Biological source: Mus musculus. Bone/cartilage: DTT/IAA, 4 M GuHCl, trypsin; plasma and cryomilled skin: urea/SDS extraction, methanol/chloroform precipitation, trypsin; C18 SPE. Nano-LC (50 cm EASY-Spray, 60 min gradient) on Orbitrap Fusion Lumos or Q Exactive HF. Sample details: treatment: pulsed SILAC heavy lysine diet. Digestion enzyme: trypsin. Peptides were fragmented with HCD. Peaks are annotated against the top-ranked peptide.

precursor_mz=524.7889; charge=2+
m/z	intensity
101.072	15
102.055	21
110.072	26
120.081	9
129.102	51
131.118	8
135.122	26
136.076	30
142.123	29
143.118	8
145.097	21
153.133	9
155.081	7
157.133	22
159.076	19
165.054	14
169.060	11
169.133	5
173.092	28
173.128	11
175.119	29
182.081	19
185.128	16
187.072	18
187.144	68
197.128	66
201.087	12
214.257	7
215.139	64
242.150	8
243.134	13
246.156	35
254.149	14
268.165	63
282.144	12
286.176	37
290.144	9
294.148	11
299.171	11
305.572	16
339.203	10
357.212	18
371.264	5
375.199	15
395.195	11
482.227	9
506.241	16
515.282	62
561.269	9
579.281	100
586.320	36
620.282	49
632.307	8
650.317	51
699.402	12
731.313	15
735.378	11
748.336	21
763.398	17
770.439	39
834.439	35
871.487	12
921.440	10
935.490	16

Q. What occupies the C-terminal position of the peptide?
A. Residue: lysine (K).

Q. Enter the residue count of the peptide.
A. The peptide has 10 residues.

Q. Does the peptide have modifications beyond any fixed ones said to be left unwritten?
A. Yes, as follows: oxidation on M9.

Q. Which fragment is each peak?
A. [(294.148, "y2"), (395.195, "y3"), (482.227, "y4"), (579.281, "y5"), (290.144, "y5++"), (650.317, "y6"), (763.398, "y7"), (834.439, "y8"), (935.490, "y9"), (215.139, "b2"), (286.176, "b3"), (129.102, "y1-H2O"), (515.282, "y5-CH4SO"), (561.269, "y5-H2O"), (586.320, "y6-CH4SO"), (632.307, "y6-H2O"), (699.402, "y7-CH4SO"), (770.439, "y8-CH4SO"), (871.487, "y9-CH4SO"), (197.128, "b2-H2O"), (268.165, "b3-H2O"), (187.144, "a2"), (357.212, "internal TALA")]

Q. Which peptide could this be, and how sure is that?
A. ITALAPSTM(ox)K
Estimated probability: 0.99

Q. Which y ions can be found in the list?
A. y2, y3, y4, y5, y6, y7, y8 and y9.

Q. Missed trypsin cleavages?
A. There are none.